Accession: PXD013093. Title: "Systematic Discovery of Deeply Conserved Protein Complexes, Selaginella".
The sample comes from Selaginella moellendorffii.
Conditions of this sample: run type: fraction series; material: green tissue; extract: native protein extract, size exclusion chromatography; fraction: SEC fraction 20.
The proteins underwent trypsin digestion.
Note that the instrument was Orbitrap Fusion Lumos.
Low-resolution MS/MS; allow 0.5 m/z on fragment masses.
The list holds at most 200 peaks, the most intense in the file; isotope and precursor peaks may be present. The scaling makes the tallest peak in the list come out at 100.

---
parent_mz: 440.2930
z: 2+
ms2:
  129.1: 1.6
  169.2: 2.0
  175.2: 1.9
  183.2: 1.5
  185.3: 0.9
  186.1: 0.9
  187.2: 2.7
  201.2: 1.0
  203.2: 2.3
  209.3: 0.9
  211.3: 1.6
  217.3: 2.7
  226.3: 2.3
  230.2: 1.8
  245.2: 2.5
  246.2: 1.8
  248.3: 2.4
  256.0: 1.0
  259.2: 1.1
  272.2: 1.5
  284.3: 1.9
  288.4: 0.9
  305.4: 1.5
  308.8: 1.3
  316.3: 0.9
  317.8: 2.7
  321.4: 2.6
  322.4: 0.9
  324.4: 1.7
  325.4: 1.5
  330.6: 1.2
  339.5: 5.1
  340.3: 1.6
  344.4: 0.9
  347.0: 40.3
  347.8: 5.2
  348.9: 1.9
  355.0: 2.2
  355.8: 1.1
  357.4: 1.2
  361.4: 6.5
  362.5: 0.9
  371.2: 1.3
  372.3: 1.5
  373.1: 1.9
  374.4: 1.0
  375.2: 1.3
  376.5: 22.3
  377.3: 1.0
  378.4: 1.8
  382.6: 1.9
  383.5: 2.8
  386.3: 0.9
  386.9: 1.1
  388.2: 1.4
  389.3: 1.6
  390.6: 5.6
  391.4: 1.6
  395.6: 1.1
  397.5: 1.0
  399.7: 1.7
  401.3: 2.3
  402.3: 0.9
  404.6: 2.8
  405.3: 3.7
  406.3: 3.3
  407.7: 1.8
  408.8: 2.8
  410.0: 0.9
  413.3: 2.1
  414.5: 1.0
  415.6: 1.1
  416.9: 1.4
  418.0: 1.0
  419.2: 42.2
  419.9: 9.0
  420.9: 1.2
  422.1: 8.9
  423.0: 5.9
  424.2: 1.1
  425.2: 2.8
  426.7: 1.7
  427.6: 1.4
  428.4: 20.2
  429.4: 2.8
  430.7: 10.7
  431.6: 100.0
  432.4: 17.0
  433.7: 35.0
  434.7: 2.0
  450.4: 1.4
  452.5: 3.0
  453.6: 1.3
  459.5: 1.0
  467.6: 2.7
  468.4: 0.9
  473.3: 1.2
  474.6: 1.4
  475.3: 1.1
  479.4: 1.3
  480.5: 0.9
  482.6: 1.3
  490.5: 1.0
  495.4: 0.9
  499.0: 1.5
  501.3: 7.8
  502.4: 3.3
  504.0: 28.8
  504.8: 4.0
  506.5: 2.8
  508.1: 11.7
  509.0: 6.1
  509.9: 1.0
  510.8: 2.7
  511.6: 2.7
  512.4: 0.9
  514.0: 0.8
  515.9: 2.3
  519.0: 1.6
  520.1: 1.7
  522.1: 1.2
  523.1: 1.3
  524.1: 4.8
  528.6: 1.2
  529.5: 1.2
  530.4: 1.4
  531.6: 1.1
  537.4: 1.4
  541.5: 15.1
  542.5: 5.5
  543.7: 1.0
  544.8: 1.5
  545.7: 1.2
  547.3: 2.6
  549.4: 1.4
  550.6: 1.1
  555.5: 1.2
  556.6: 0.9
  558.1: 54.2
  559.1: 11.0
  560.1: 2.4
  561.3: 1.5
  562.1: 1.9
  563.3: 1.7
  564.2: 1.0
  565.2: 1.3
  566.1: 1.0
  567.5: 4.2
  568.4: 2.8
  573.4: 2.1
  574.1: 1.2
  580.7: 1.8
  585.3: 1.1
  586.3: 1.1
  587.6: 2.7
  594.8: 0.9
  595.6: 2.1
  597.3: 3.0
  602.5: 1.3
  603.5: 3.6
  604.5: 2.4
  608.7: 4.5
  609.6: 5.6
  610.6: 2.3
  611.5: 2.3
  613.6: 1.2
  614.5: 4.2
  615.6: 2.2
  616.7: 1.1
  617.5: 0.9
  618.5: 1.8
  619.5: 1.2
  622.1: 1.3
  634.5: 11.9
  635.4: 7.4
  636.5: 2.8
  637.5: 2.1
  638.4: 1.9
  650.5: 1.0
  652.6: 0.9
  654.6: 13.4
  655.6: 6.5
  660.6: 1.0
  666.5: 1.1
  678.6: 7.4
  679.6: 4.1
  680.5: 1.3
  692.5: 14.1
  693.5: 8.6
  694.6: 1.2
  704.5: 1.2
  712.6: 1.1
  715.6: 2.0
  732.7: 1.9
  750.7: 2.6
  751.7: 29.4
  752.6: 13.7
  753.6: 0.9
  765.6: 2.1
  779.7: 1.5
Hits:
1. KPIIGVPR: confident
Elemental formula: C41H74N12O9
Theoretical neutral mass: 878.5702 Da
Explained intensity: 28%
Protein match: Ribosomal protein L34 (SELMODRAFT_113433, D8SC41)
Stretches of unproven order: G5-V6, P7-R8
Identified fragments:
* 428.4 = y4
* 541.5 = y5
* 654.6 = y6
* 751.7 = y7
* 376.5 = y7²⁺
* 226.3 = b2
* 339.5 = b3
* 452.5 = b4
* 608.7 = b6
* 321.4 = b3-H2O
* 431.6 = precursor-H2O²⁺
* 429.4 = y4 iso1
* 542.5 = y5 iso1
* 655.6 = y6 iso1
* 752.6 = y7 iso1